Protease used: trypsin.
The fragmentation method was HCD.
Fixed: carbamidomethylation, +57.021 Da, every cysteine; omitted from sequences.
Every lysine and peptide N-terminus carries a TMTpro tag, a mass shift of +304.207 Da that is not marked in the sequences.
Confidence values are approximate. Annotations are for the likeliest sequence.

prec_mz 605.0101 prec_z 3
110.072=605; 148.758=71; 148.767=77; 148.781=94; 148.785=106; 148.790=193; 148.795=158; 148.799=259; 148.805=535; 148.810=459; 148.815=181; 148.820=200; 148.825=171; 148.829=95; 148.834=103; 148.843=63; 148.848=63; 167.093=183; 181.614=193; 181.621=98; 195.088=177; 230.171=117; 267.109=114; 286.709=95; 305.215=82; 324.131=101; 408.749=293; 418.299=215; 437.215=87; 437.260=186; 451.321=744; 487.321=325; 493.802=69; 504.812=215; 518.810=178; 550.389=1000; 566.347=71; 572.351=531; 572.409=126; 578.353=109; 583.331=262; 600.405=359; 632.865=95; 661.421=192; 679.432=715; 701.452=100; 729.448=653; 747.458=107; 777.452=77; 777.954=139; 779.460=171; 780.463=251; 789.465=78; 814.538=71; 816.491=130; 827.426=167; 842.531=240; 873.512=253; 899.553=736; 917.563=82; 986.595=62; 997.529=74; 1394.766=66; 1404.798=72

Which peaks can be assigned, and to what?
* 550.389 = y2
* 451.321 = y1
* 899.553 = b6-H3PO4
* 679.432 = y3
* 729.448 = b4-H3PO4
* 110.072 = H immonium
* 572.351 = precursor-H3PO4³⁺
* 600.405 = b3-H3PO4
* 487.321 = b2-H3PO4
* 408.749 = y4²⁺
* 583.331 = b8-H3PO4²⁺
* 873.512 = y5
* 842.531 = b5-H3PO4
* 418.299 = b1
* 661.421 = y3-H2O
* 437.260 = y5²⁺
* 167.093 = int GH-CO
* 518.810 = b7-H3PO4²⁺
* 195.088 = int GH
* 827.426 = b4
* 816.491 = y4
* 267.109 = int HE
* 324.131 = int GHE
* 632.865 = b9-H3PO4²⁺
* 437.215 = int EIGH
* 305.215 = tag ion
* 997.529 = b6
* 493.802 = y6²⁺
* 986.595 = y6

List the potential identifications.
LS[Phospho]IEIGHEVK
ID confidence: firm, 99%

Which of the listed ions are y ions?
y1, y2, y3, y4, y5 and y6.

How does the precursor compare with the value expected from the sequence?
The deviation from the calculated m/z of 605.0087 is +2.3 ppm.

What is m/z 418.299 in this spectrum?
m/z 418.299 is b1: the first residue (L), charge 1+.